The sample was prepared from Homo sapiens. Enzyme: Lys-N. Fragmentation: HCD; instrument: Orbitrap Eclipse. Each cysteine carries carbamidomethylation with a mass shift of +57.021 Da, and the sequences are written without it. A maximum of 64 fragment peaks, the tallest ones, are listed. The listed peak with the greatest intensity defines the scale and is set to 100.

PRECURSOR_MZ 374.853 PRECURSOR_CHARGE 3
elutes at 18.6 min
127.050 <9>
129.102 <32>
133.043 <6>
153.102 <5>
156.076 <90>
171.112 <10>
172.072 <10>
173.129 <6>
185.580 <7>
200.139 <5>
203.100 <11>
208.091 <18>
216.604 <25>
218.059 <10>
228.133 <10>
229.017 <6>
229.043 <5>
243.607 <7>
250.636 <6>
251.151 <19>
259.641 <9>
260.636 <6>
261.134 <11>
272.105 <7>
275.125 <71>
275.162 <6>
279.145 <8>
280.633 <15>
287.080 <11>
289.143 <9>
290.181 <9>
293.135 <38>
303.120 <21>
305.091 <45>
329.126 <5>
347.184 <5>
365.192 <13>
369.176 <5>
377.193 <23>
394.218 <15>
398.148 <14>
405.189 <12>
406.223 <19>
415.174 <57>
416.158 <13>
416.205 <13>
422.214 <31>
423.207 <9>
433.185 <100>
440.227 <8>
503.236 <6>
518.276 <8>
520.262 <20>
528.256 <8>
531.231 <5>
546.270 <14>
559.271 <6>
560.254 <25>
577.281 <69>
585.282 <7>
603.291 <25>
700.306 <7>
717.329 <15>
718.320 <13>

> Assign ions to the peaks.
- y1 +H, 156.076
- y2 +H, 293.135
- y3 +I, 406.223
- y4 +N, 520.262
- y4++, 260.636
- y5 +G, 577.281
- y5++, 289.143
- b4, 433.185
- b5 +L, 546.270
- b6 +G, 603.291
- b7 +N, 717.329
- y2-H2O, 275.125
- y4-NH3, 503.236
- y5-NH3, 560.254
- y5-NH3++, 280.633
- b2-NH3, 272.105
- b3-NH3, 329.126
- b4-H2O, 415.174
- b4-NH3, 416.158
- b4-H2O++, 208.091
- b5-H2O, 528.256
- b6-H2O, 585.282
- b7-NH3, 700.306
- a2, 261.134
- a4, 405.189
- a5, 518.276
- precursor-NH3+++, 369.176
- internal LG, 171.112
- internal GN, 172.072
- internal NI-CO, 200.139
- internal CG, 218.059
- internal NI, 228.133
- internal IH, 251.151
- internal CGS-H2O, 287.080
- internal CGS, 305.091
- internal NIH, 365.192
- internal GNIH, 422.214
- immonium C(cam), 133.043

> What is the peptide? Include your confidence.
1. KCGSLGNIHH (very strong)

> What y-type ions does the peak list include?
y1, y2, y3, y4 and y5.

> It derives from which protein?
Microtubule-associated protein tau (MAPT, P10636), residues 638 to 647.